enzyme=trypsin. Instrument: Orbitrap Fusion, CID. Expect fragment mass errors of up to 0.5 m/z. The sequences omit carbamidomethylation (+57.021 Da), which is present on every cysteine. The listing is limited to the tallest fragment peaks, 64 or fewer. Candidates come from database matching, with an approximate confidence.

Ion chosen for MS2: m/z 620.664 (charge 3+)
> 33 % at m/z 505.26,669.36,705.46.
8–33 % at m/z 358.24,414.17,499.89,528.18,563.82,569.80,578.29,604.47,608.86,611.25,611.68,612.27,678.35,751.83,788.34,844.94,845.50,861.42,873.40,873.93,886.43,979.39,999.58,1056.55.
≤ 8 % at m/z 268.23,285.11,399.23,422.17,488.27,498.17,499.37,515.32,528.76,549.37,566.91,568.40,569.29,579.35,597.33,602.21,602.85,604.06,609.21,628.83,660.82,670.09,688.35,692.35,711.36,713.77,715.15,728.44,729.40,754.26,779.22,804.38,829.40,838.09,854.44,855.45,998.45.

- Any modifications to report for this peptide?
  No modification to report.

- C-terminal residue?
  Lysine, i.e. K.

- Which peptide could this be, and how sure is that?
  GNLENSLTGLGVTVFPNK, firm, 99%

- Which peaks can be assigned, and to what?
  268.23: b3-NH3, 285.11: b3, 358.24: y3, 414.17: b4, 505.26: y4, 528.18: b5, 528.76: b11++, 566.91: y11++, 569.29: b12-H2O++, 578.29: b12++, 597.33: b6-H2O, 604.47: y5, 628.83: b13++, 669.36: b14-H2O++, 678.35: b14++, 688.35: y6-NH3, 705.46: y6, 711.36: b7-NH3, 728.44: b7, 729.40: b7 isotope, 751.83: b15++, 788.34: y15++, 804.38: y7, 829.40: b8, 844.94: y16++, 861.42: y8, 886.43: b9, 999.58: b10, 1056.55: b11

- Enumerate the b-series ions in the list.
  b3, b4, b5, b7, b8, b9, b10, b11, b12, b13, b14 and b15.

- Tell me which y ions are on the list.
  y3, y4, y5, y6, y7, y8, y11, y15 and y16.

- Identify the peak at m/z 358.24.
  What appears at m/z 358.24 is y3, namely the last 3 residues (PNK), charge 1+.

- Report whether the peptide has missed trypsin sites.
  None present.